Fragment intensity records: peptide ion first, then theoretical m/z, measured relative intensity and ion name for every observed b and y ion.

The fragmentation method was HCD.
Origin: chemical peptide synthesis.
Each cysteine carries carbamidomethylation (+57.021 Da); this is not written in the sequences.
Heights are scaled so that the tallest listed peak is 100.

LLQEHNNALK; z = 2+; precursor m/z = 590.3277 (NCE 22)
147.11 38 y1
227.18 30 b2
260.20 10 y2
355.23 21 b3
460.73 11 b8(2+)
477.24 100 y8(2+)
484.28 14 b4
533.79 41 y9(2+)
559.32 12 y5
696.38 35 y6
825.42 46 y7
920.46 19 b8
953.48 49 y8
1033.54 37 b9

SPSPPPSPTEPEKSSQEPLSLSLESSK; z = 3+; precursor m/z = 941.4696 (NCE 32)
147.11 18 y1
185.09 53 b2
234.14 18 y2
272.12 12 b3
321.18 42 y3
369.18 14 b4
450.22 22 y4
530.80 14 y10(2+)
563.30 18 y5
650.34 44 y6
763.42 21 y7
810.43 6 y15(2+)
848.41 5 b9
850.45 41 y8
923.48 14 y17(2+)
963.54 11 y9
1030.49 8 b20(2+)
1060.59 100 y10
1087.05 12 y20(2+)
1189.63 22 y11
1227.62 12 y23(2+)
1276.14 7 y24(2+)
1317.69 7 y12
1404.72 9 y13
1491.75 12 y14

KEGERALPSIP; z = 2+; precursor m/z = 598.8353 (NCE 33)
116.07 100 y1
229.15 8 y2
258.14 1 b2
392.72 6 b7(2+)
413.24 3 y4
441.25 8 b8(2+)
441.76 3 y8(2+)
484.76 52 b9(2+)
541.30 32 b10(2+)
600.31 2 b5
671.35 2 b6
784.43 17 b7
939.53 5 y9
968.52 29 b9
1068.57 5 y10
1081.60 34 b10

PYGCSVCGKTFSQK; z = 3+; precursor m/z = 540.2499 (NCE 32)
147.11 71 y1
261.12 28 b2
275.17 10 y2
318.14 10 b3
362.20 25 y3
478.18 7 b4
478.24 20 y8(2+)
509.27 22 y4
527.77 8 y9(2+)
565.21 13 b5
571.29 13 y10(2+)
610.32 36 y5
651.30 23 y11(2+)
664.28 9 b6
679.81 100 y12(2+)
738.41 10 y6
761.34 98 y13(2+)
795.44 33 y7
955.47 47 y8
1054.54 11 y9
1141.57 18 y10